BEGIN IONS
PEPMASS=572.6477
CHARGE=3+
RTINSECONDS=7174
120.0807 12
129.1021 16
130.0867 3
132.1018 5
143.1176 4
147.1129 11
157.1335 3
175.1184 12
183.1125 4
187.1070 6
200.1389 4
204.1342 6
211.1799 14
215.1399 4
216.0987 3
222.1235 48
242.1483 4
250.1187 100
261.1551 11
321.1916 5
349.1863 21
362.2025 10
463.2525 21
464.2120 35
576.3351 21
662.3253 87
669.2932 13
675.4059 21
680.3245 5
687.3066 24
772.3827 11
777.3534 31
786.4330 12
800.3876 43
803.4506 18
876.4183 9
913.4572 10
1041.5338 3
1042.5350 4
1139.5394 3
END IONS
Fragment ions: 129.10 [y1-H2O], 130.09 [y1-NH3], 147.11 [y1], 187.11 [y2-NH3], 204.13 [y2], 216.10 [internal-TGG], 261.16 [y3], 362.20 [y4], 463.25 [y5], 576.34 [y6], 669.29 [b7-H2O], 675.41 [y7], 687.31 [b7], 786.43 [y8-NH3], 800.39 [b8], 803.45 [y8], 1041.53 [b10], 1042.54 [b10 isotope]
Sequence: DRPSSGSLIQVITTGGK
Certainty: firm, 99%
Not ruled out: none
Elemental formula: C72H126N22O26; Calculated monoisotopic mass: 1714.9214 Da; Mass error: -0.1 ppm; Share of listed intensity explained: 36%; Bonds covered: 10 of 16; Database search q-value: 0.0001; From protein: Dihydropteridine reductase (QDPR, A0A674G857); Taxon: Taeniopygia guttata; Residues the ladder does not order: D1-S7

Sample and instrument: The sample was prepared from Taeniopygia guttata. The sample: run type: fraction series; extract: RIPA buffer protein extract, SDS-PAGE in-gel tryptic digest. enzyme=trypsin. Mass spectrometer Q Exactive, fragmentation HCD.